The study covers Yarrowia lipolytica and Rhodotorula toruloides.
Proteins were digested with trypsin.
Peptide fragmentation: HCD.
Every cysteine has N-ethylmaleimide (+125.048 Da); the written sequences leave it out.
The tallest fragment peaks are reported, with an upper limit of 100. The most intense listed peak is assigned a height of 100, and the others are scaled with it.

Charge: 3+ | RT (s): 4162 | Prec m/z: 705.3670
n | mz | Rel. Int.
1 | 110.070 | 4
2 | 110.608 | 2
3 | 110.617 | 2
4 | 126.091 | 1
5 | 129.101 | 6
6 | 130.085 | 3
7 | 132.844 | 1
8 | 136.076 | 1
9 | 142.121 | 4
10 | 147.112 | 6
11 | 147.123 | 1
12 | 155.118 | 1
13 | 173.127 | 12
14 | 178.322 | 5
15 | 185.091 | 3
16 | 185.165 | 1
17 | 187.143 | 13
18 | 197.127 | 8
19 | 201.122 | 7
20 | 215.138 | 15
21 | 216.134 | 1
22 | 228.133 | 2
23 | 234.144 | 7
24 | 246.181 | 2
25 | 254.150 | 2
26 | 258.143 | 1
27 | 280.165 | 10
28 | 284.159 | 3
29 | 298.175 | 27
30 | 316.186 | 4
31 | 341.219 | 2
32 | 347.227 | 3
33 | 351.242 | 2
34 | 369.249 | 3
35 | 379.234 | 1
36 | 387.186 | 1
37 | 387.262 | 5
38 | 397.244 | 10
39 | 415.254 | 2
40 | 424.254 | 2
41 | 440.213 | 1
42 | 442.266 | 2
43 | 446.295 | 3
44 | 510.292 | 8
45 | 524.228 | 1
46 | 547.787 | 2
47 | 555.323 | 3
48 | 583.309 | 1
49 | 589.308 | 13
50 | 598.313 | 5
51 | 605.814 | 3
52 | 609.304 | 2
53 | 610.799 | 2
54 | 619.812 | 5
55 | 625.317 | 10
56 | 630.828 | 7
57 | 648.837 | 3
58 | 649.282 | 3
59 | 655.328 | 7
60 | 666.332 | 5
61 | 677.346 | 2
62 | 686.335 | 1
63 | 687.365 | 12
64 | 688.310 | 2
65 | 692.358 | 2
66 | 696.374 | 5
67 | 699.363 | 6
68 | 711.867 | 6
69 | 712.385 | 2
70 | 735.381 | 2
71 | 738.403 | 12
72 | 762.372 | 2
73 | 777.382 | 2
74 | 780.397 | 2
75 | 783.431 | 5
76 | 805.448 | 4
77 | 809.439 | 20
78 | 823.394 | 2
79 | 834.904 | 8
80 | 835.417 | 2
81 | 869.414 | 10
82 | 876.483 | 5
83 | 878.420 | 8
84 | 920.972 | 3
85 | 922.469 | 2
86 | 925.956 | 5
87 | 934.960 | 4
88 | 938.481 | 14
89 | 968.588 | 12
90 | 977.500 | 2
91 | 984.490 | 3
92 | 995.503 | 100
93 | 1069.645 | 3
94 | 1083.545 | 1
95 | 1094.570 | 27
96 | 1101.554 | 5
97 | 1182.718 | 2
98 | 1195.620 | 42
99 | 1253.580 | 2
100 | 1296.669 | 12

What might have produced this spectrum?
RLGLDIDGSSSHALMDSIVK 99%

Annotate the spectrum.
mz,ion
110.070,H immonium
129.101,y(1)-H2O
130.085,y(1)-NH3
147.112,y(1)
215.138,y(4)-NH3^2
246.181,y(2)
446.295,y(4)
555.323,b(5)
610.799,b(12)-H2O^2
619.812,b(12)^2
655.328,b(13)^2
666.332,y(13)^2
692.358,y(6)
699.363,p-H2O^3
711.867,b(14)^2
777.382,b(15)^2
780.397,y(15)^2
783.431,b(7)
805.448,y(7)
834.904,b(16)^2
869.414,b(17)-H2O^2
876.483,y(8)
878.420,b(17)^2
925.956,b(18)-H2O^2
934.960,b(18)^2
984.490,b(19)^2
1083.545,b(11)-H2O
1101.554,b(11)
Probable co-eluting peptide: ITTVGEAIDYISK [z=2] - y(2) 234.144, b(3) 316.186, y(3) 347.227, b(4) 415.254, y(4) 510.292, y(5) 625.317, y(6) 738.403, y(7) 809.439, y(8) 938.481, y(9) 995.503, y(10) 1094.570, y(11) 1195.620, y(12) 1296.669